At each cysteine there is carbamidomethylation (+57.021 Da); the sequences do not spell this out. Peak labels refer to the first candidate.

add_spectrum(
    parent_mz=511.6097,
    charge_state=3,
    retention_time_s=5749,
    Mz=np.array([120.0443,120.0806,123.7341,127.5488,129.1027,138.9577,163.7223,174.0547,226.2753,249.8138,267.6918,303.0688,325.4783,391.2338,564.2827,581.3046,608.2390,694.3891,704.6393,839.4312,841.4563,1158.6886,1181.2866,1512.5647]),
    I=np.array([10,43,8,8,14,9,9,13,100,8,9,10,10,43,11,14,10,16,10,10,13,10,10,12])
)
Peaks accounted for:
391.2338,y_3 +PFK
581.3046,y_4 +W(+3.99)
694.3891,y_5 +L
841.4563,y_6 +F
839.4312,b_7
129.1027,y_1-H2O
564.2827,y_4-NH3
120.0806,immonium F
Putative peptide: FKEVSTFLW(+3.99)PFK - uncertain
Observed mass: 1531.807 Da

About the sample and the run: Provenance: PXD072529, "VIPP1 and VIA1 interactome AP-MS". The study's record names Synechocystis sp. PCC 6803 and Chlamydomonas reinhardtii. The sample: extract: co-immunoprecipitation eluate, in-gel trypsin digest. Digestion: trypsin. MS/MS fragmentation: HCD.